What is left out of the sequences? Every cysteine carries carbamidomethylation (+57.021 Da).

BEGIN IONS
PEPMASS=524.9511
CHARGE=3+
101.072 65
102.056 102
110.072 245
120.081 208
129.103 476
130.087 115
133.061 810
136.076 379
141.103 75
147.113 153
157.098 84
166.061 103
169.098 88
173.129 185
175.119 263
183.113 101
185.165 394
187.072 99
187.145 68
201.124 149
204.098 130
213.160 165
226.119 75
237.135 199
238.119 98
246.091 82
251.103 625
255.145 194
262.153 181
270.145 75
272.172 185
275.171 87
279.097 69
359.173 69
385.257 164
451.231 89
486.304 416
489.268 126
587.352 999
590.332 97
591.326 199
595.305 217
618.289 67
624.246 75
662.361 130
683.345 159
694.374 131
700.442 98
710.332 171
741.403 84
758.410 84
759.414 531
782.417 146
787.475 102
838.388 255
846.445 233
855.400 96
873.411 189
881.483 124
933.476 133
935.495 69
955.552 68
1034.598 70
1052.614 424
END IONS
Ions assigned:
ion	m/z
y1	175.119
y2	272.172
y3	385.257
y4	486.304
y5	587.352
y6	700.442
y7	787.475
y9	955.552
y10	1052.614
b2	279.097
b5	618.289
b8	873.411
y2-NH3	255.145
y10-H2O	1034.598
b8-H2O	855.400
a2	251.103
immonium Y	136.076
Proposed peptide: DYNKPPASITTIPR
Conf.: high, 99%
Mods: none | Intensity explained: 36% | Bond coverage: 10 of 13 | Source protein: FACT complex subunit (Tb03.5L5.860, Q580R3) | Position in protein: 825-838 | Observed mass: 1571.831 Da

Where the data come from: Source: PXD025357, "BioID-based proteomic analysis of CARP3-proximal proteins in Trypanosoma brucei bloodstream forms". Taxon: Trypanosoma brucei. The sample: material: cells; time: bloodstream form. The proteins had been digested by trypsin. Data acquired on Q Exactive. Fragment peaks have been charge-reduced to 1+ wherever their charge could be determined.